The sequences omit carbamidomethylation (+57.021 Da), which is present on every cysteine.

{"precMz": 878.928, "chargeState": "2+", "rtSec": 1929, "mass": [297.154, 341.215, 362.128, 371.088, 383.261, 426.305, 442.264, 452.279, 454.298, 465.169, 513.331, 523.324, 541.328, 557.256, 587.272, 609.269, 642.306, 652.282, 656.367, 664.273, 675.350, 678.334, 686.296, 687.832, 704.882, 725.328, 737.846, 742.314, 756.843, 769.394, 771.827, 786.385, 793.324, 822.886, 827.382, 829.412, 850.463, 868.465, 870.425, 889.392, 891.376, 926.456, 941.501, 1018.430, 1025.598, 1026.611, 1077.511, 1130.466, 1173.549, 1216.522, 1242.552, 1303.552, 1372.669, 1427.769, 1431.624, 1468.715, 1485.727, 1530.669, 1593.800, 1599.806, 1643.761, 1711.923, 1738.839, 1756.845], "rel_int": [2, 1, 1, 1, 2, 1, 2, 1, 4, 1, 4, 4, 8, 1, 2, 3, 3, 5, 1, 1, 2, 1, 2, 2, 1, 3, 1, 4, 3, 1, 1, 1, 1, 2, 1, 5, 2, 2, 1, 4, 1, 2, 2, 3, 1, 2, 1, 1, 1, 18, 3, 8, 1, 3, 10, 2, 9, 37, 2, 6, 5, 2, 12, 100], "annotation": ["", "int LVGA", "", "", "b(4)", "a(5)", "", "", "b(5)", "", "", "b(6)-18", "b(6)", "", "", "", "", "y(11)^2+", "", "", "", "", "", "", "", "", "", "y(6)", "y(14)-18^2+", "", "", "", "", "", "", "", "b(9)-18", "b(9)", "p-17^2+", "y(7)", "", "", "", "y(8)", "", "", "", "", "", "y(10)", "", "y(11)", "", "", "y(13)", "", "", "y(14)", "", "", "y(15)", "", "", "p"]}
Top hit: ILVGASPTEFGEMSYR (secure)
Molecular formula: C78H121N19O25S | Monoisotopic mass: 1755.8502 Da | Bond coverage: 9 of 15 | Protein match: ATP synthase regulation protein NCA2 (PDIGIT_LOCUS13843, A0A9W4URS3) | Residues: 612-627 | Protein's organism: Periconia digitata | Measured neutral mass: 1755.841 Da | Residues the ladder does not order: P7-T8, G11-R16

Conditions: The biological material was derived from Periconia digitata. Sample conditions: strain: Y3 (CNCM I-4278); material: mycelium. Enzymatic digestion was performed using trypsin. The measurements were made on timsTOF Pro.